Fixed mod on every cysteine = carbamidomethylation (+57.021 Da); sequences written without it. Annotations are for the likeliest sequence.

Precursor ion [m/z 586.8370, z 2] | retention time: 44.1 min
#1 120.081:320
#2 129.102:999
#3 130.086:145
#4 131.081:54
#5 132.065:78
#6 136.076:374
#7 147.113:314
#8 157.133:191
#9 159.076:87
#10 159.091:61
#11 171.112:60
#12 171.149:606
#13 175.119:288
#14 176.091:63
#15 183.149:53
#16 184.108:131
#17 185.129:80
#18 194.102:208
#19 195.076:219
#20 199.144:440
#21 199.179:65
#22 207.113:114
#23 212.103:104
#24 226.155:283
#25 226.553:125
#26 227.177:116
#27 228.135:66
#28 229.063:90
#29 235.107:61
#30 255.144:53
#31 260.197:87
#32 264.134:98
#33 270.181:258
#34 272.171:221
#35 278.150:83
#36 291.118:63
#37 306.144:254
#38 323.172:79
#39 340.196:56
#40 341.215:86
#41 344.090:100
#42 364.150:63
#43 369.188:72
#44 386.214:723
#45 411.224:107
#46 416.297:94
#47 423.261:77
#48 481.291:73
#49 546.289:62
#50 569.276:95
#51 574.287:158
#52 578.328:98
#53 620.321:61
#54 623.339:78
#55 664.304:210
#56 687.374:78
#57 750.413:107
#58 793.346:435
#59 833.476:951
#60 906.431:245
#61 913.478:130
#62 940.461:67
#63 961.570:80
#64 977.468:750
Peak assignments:
- 147.11: y1 +K
- 260.20: y2 +I
- 423.26: y3 +Y
- 623.34: y5 +AE
- 833.48: y7 +PI
- 961.57: y8 +K
- 481.29: y8(2+)
- 212.10: b2 +NP
- 340.20: b3 +K
- 750.41: b7
- 913.48: b8 +Y
- 129.10: y1-18
- 130.09: y1-17
- 195.08: b2-17
- 323.17: b3-17
- 184.11: a2
- 578.33: prec-17(2+)
- 364.15: int. AEY
- 411.22: int. PIAE
- 574.29: int. PIAEY
- 687.37: int. PIAEYI
- 136.08: Imm-Y
Match: NPKPIAEYIK [99%]
Mods: none
Elemental formula: C55H89N13O15
Calculated mass: 1171.6601 Da
Protein match: 2-oxoacid:ferredoxin oxidoreductase, beta subunit (Ferpe_1200, H9UCP5)
Location: 270-279
Species: Fervidobacterium pennivorans
Precursor neutral mass: 1171.659 Da
Termini: one end was not made by the enzyme
Residues the ladder does not order: N1-P2, P4-I5, A6-E7

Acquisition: Species: Fervidobacterium pennivorans DSM 9078. Recorded for this sample: strain: DSM 9078; genome: CP003260. Protease used: trypsin. Instrument for these spectra: Orbitrap Exploris 480.